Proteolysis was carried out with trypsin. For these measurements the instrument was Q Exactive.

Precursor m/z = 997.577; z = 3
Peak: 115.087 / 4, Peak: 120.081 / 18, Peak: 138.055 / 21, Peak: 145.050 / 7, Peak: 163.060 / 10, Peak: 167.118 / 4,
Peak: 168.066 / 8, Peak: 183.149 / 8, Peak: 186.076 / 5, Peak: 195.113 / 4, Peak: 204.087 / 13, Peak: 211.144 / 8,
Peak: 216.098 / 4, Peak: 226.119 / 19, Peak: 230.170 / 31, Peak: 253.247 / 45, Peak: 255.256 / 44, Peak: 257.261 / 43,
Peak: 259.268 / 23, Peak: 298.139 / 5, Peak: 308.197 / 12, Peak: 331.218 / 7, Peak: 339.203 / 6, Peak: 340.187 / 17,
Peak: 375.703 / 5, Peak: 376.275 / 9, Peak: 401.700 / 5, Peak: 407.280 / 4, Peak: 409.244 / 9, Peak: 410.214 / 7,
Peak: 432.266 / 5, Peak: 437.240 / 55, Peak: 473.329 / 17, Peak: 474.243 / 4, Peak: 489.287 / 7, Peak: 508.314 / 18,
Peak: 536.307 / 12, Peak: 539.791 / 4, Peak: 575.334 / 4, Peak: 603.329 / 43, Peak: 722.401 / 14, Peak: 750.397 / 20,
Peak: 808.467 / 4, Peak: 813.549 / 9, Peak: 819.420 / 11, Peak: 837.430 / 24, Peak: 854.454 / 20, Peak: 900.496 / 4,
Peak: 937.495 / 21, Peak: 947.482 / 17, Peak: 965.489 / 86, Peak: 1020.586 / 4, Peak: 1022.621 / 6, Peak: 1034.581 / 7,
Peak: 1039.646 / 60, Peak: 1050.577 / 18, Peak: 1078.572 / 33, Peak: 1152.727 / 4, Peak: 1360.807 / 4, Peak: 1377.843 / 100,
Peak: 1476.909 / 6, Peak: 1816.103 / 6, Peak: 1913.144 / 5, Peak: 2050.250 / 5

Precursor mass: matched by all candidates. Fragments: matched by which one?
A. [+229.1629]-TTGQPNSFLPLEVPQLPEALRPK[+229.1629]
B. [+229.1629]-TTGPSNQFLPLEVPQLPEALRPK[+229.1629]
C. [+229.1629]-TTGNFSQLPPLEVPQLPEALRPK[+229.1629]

Option C.

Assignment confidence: almost certain, 99%
Explained peaks: 120.081 imm. F | 167.118 internal PP-CO | 183.149 internal LP-CO | 195.113 internal PP | 211.144 internal LP | 216.098 internal SQ | 226.119 internal PQ | 230.170 intact tag | 298.139 internal PEA | 308.197 internal LPP | 331.218 b1 | 339.203 internal QLP | 340.187 internal PLE | 376.275 y1 | 407.280 y5^2 | 432.266 b2 | 437.240 internal PPLE | 473.329 y2 | 489.287 b3 | 536.307 internal PPLEV | 575.334 a4 | 603.329 b4 | 722.401 a5 | 750.397 b5 | 813.549 y5 | 819.420 b6-H2O | 837.430 b6 | 937.495 a7 | 947.482 b7-H2O | 965.489 b7 | 1022.621 y7-NH3 | 1039.646 y7 | 1050.577 a8 | 1078.572 b8 | 1152.727 y8 | 1360.807 y10-NH3 | 1377.843 y10 | 1476.909 y11 | 1816.103 y14 | 1913.144 y15